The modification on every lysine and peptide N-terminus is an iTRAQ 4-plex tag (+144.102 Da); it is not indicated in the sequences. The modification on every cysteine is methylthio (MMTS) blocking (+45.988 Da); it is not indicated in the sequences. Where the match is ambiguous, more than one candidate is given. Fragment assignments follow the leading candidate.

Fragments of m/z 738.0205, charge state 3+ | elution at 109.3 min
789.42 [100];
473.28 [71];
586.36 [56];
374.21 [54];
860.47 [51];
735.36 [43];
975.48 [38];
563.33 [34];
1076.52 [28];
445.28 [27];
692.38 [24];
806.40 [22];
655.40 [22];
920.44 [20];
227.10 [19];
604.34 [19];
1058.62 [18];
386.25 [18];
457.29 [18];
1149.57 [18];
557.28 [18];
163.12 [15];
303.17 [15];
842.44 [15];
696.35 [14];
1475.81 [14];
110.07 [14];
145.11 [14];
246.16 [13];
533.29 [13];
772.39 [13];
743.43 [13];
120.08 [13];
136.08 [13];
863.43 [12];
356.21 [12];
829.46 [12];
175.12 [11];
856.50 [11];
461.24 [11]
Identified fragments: 175.12 y1; 563.33 y4; 692.38 y5; 789.42 y6; 860.47 y7; 975.48 y8; 1076.52 y9; 246.16 b1; 374.21 b2; 473.28 b3; 586.36 b4; 735.36 b5; 806.40 b6; 863.43 b7; 920.44 b8; 772.39 y6-NH3; 842.44 y7-H2O; 356.21 b2-H2O; 445.28 a3; 227.10 int. PE; 120.08 immonium F; 145.11 cleaved tag
Putative peptide: TQVICAGGSETDAPEFLQR
Est. probability: 99%
Mods: only the fixed ones
Theoretical neutral mass: 2211.0422 Da
Mass error: -1.1 ppm
Explained intensity: 72%
Backbone bonds with an ion: 15 of 18
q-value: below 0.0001
Protein: fructose-bisphosphate aldolase (DN052_00420, A0A2W1K4J9)
Location: 233-251

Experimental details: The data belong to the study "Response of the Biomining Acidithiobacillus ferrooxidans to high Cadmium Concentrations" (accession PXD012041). The sample was prepared from Acidithiobacillus ferrooxidans ATCC 53993. Experimental condition: strain: ATCC 53993; material: cells; itraq mix: control (114), adapted to 100 mM CdSO4 (115), 60 min shock in 75 mM CdSO4 (116). Peptides were produced with trypsin as the protease. Measurements were performed with TripleTOF 5600 as the instrument.